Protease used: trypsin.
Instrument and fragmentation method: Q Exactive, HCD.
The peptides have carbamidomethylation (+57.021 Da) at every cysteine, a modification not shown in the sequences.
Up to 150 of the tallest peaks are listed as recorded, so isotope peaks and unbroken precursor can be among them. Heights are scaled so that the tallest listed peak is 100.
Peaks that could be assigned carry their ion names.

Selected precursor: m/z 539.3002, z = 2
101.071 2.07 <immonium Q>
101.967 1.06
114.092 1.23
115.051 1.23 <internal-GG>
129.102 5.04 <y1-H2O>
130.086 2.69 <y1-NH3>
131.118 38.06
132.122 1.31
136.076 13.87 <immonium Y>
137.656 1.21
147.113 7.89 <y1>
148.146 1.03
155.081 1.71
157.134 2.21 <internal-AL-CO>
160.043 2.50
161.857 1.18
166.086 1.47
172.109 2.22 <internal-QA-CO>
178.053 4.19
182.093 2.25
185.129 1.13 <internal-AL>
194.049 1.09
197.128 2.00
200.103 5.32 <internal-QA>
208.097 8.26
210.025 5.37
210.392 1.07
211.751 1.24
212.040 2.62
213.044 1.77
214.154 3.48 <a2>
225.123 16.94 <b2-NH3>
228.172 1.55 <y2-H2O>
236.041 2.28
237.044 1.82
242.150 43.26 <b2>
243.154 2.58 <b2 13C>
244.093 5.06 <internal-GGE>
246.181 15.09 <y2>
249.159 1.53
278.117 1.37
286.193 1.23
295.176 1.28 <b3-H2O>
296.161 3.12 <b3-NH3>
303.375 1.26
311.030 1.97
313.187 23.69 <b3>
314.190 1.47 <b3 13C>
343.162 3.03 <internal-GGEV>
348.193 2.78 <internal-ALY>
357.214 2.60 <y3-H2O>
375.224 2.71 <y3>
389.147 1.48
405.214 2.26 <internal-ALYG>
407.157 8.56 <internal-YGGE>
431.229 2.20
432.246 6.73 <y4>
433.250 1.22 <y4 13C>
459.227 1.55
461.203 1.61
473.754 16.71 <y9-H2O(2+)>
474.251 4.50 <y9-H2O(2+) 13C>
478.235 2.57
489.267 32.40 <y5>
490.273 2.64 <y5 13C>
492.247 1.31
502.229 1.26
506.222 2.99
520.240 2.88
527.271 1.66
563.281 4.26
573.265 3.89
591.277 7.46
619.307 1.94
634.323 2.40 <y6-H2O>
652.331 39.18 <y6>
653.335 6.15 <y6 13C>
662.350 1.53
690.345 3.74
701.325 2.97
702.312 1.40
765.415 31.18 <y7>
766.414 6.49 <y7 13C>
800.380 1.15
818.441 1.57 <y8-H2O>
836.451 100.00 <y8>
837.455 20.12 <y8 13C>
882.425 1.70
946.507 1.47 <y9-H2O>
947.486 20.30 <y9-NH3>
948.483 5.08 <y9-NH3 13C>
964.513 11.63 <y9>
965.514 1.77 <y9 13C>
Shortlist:
  IQALYGGEVK - 99%
Mods: none; Elemental formula: C49H80N12O15; Monoisotopic mass: 1076.5866 Da; Mass error: -0.7 ppm; Matched intensity: 78%; Backbone bonds with an ion: 9 of 9; Precursor neutral mass: 1076.586 Da; Residues the ladder does not order: none